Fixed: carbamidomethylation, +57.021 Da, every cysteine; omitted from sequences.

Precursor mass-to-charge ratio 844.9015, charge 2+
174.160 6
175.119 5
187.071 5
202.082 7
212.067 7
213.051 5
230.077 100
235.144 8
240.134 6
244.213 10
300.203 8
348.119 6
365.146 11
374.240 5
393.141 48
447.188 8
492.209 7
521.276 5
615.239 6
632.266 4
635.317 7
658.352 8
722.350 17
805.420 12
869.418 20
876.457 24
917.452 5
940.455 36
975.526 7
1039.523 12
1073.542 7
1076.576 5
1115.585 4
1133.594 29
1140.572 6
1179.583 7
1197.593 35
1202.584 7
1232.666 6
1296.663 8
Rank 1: DNYVGTVAFSNM[Oxidation]NLK [0.99]
Modifications: oxidation on M12 | Mass error: +0.5 ppm | Backbone bonds with an ion: 11 of 14 | Order not fixed by the main ion series: D1-N2, N13-K15
Peak identities:
  202.082 a2
  212.067 b2-H2O
  213.051 b2-NH3
  230.077 b2
  365.146 a3
  374.240 y3
  393.141 b3
  492.209 b4
  521.276 y4
  632.266 b6-H2O
  635.317 y5
  658.352 y6-CH4SO
  722.350 y6
  805.420 y7-CH4SO
  869.418 y7
  876.457 y8-CH4SO
  940.455 y8
  975.526 y9-CH4SO
  1039.523 y9
  1076.576 y10-CH4SO
  1133.594 y11-CH4SO
  1140.572 y10
  1179.583 y11-H2O
  1197.593 y11
  1232.666 y12-CH4SO
  1296.663 y12

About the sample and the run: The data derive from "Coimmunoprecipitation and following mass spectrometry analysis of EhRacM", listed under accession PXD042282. The sample was obtained from Entamoeba histolytica HM-1:IMSS. Sample conditions: strain: HM-1:IMSS; material: trophozoites; genotype: empty vector (pEhEx-HA mock); treatment: DSP crosslinking; medium: BIS medium; extract: anti-HA co-immunoprecipitation eluate. The protease here was trypsin. Tandem mass spectra were obtained on Orbitrap Fusion Lumos.